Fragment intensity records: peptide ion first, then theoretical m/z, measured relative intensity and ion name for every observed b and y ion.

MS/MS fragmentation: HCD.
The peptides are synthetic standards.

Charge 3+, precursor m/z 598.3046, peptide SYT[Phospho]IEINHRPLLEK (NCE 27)
147.113 14 y1
251.103 26 b2
276.155 3 y2
432.117 16 b3
446.772 4 y7^2
503.793 7 y8^2
560.335 25 y9^2
599.376 7 y5
624.857 100 y10^2
681.399 66 y11^2
771.906 41 y12^2
823.901 7 b13^2
853.437 8 y13^2

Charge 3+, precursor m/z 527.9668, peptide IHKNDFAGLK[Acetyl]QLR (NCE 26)
175.119 11 y1
251.150 18 b2
288.203 11 y2
293.687 18 y4^2
304.661 6 b5^2
350.229 18 y5^2
378.195 22 b6^2
378.740 34 y6^2
379.245 4 b3
413.714 30 b7^2
414.259 13 y7^2
416.262 29 y3
442.225 13 b8^2
487.793 4 y8^2
493.288 1 b4
498.767 17 b9^2
583.819 13 b10^2
586.367 73 y4
608.315 10 b5
647.849 7 b11^2
666.375 48 y11^2
699.451 22 y5
704.391 5 b12^2
734.905 32 y12^2
755.383 8 b6
756.473 100 y6
826.421 16 b7
827.510 28 y7
883.442 11 b8
974.578 5 y8
996.526 6 b9
1203.648 1 y10

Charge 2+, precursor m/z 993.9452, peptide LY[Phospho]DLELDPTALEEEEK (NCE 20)
276.155 4 y2
357.121 15 b2
405.198 4 y3
472.148 25 b3
585.232 30 b4
663.283 14 y5
714.275 47 b5
776.367 14 y6
827.359 56 b6
847.404 4 y7
942.386 62 b7
1045.505 100 y9
1140.486 4 b9
1160.532 84 y10
1273.616 52 y11
1402.658 21 y12
1515.742 4 y13
1630.769 4 y14

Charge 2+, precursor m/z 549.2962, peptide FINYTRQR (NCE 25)
175.119 89 y1
261.160 100 b2
303.178 22 y2
362.198 22 y5^2
375.203 50 b3
419.220 75 y6^2
475.762 28 y7^2
538.266 17 b4
795.415 67 b6
837.433 58 y6
923.473 94 b7

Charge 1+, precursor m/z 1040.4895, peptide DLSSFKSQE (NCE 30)
229.118 46 b2
316.150 33 b3
363.151 9 y3
403.182 19 b4
491.246 100 y4
550.251 27 b5
638.314 42 y5
678.346 16 b6
725.346 24 y6
765.378 93 b7
812.378 23 y7
893.436 30 b8
925.463 11 y8

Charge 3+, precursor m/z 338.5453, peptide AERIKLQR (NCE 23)
175.119 18 y1
179.098 2 b3^2
201.087 7 b2
208.634 17 y3^2
272.682 8 y4^2
299.687 12 b5^2
303.178 60 y2
329.224 3 y5^2
356.229 24 b6^2
357.188 33 b3
407.275 43 y6^2
416.262 100 y3
420.259 1 b7^2
470.272 26 b4
471.796 99 y7^2
544.357 12 y4
598.367 37 b5
657.441 2 y5

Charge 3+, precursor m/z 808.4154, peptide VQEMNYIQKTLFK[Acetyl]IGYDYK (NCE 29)
147.113 17 y1
228.134 98 b2
310.176 70 y2
357.177 40 b3
425.203 15 y3
538.277 9 y8^2
588.266 13 y4
602.260 2 b5
645.288 80 y5
709.390 18 y11^2
758.372 66 y6
773.419 10 y12^2
829.961 17 y13^2
911.493 18 y14^2
928.477 46 y7
968.514 24 y15^2
1006.466 3 b8
1034.035 39 y16^2
1075.546 67 y8
1098.556 100 y17^2
1162.585 16 y18^2
1188.630 25 y9
1289.678 28 y10
1348.693 3 b11
1417.773 14 y11
1545.831 8 y12